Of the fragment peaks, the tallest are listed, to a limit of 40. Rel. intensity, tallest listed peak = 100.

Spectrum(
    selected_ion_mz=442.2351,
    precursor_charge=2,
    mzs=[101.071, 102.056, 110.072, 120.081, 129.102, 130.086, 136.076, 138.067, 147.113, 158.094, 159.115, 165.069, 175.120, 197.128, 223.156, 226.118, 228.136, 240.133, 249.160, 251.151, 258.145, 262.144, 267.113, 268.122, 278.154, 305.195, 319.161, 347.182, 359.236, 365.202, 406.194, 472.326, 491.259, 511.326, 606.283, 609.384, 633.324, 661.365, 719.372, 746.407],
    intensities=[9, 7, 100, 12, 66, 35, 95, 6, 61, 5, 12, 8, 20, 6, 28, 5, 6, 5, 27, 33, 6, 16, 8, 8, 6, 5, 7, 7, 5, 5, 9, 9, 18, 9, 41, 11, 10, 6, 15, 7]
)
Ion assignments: 147.11 -> y1, 262.14 -> y2, 319.16 -> y3, 406.19 -> y4, 633.32 -> y6, 746.41 -> y7, 251.15 -> b2, 129.10 -> y1-H2O, 130.09 -> y1-NH3, 347.18 -> b3-H2O, 223.16 -> a2, 228.14 -> internal-LN, 240.13 -> internal-LSG-H2O, 258.15 -> internal-LSG, 110.07 -> H immonium
Assignment: HLNLSGN[Deamidated]K [0.99]
Formula: C37H62N12O13
Residues whose order the peaks leave open: N3-L4

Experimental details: Taxonomy: Rattus norvegicus. The proteins underwent trypsin digestion. The peptides were measured on Q Exactive HF-X. The software merged each recognised isotope cluster into one peak at charge 1.